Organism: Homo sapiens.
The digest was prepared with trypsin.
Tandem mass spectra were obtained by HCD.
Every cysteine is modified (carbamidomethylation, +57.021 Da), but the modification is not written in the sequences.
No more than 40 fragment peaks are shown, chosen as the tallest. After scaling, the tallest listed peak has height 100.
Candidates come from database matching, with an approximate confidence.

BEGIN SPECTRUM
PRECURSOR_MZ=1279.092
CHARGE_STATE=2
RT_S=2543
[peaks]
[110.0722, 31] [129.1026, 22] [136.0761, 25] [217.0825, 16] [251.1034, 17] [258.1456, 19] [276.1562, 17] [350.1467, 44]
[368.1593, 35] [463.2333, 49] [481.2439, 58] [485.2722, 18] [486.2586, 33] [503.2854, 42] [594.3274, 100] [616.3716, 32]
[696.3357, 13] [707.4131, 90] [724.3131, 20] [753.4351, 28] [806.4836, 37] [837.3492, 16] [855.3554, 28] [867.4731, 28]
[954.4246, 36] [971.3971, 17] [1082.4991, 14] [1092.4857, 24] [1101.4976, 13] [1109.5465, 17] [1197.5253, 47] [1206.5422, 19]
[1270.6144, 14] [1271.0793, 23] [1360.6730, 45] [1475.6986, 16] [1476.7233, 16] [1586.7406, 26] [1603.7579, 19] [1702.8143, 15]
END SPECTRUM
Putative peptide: KSEESYMVQDYAQMNHIQVEK
Confidence: almost certain
Chemical formula: C109H169N29O38S2
Theoretical neutral mass: 2556.1625 Da
Explained intensity: 56%
Bonds covered: 10 of 20
Measured neutral mass: 2556.169 Da
Identified fragments: 276.1562 y2; 503.2854 y4; 616.3716 y5; 753.4351 y6; 867.4731 y7; 1360.6730 y11; 1475.6986 y12; 1603.7579 y13; 1702.8143 y14; 724.3131 b6; 855.3554 b7; 954.4246 b8; 1082.4991 b9; 1197.5253 b10; 971.3971 b16++; 129.1026 y1-H2O; 258.1456 y2-H2O; 485.2722 y4-H2O; 486.2586 y4-NH3; 1109.5465 y9-NH3; 1586.7406 y13-NH3; 1206.5422 y20-NH3++; 837.3492 b7-H2O; 217.0825 internal-SE; 251.1034 internal-SY; 110.0722 immonium H; 136.0761 immonium Y